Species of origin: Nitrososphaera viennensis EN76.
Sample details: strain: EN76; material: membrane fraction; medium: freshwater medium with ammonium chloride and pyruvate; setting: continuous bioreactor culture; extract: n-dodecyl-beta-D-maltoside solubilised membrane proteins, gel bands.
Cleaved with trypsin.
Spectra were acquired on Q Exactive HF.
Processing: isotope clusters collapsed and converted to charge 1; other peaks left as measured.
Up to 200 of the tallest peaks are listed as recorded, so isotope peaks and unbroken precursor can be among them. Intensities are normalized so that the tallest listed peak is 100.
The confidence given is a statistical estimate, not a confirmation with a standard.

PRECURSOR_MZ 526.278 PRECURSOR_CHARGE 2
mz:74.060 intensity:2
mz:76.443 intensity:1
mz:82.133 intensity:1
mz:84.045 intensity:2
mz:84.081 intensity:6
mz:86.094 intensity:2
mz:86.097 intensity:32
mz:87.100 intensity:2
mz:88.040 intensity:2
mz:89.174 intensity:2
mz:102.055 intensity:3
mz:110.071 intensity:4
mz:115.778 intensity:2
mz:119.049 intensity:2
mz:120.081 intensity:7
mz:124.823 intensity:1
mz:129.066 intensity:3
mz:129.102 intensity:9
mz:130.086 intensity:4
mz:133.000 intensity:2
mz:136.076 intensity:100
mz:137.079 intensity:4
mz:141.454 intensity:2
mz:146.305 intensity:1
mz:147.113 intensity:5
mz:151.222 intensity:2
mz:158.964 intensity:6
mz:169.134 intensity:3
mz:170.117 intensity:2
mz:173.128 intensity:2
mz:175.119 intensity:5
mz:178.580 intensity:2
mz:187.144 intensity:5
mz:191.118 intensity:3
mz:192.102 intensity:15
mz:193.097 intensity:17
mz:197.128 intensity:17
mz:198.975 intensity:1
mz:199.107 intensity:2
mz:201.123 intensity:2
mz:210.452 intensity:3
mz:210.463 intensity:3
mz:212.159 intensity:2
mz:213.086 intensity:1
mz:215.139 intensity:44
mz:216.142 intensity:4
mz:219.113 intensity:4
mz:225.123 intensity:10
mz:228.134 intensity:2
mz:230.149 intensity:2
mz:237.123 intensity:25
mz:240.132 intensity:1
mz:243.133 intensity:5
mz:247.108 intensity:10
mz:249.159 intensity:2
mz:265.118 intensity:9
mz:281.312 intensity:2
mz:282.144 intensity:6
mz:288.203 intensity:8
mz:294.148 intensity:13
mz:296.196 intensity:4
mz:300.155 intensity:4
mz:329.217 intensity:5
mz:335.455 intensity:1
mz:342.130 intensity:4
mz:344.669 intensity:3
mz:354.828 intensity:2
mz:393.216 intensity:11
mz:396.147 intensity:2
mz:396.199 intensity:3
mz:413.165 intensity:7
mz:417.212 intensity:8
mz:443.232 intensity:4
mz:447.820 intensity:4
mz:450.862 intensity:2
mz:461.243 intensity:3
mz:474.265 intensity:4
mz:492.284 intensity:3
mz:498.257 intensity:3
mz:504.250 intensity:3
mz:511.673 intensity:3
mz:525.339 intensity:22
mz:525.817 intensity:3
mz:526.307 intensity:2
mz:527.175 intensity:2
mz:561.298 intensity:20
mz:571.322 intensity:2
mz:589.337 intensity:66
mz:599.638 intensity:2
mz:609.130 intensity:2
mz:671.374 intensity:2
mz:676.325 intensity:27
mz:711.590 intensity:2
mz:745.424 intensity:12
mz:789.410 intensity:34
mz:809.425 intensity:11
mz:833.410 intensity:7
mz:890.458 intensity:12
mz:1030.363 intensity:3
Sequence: EIGYPVVM(ox)K
Match probability: 0.99
Modifications: oxidation on M8; Monoisotopic mass: 1050.5420 Da; Matched intensity: 56%; Bond coverage: 7 of 8; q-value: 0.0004; Protein match: Acetyl-CoA synthetase (ADP-forming) (NVIE_024650, A0A060HJJ1); Organism: Nitrososphaera viennensis; Order taken from the database: E1-I2
Peaks accounted for: 136.076 imm Y, 589.337 y5, 215.139 a2, 86.097 imm L/I, 525.339 y5-CH4SO, 197.128 internal PV, 294.148 y2, 745.424 y7-CH4SO, 809.425 y7, 393.216 y3, 225.123 b2-H2O, 129.102 y1-H2O, 417.212 internal GYPV, 84.081 imm K-NH3, 282.144 b3-H2O, 329.217 y3-CH4SO, 147.113 y1, 243.133 b2, 216.142 a2 isotope, 130.086 y1-NH3, 300.155 b3, 443.232 internal PVVM(ox), 137.079 imm Y isotope, 296.196 internal PVV, 102.055 a1, 169.134 internal PV-CO, 492.284 y4, 230.149 y2-CH4SO, 87.100 imm L/I isotope, 84.045 imm E-H2O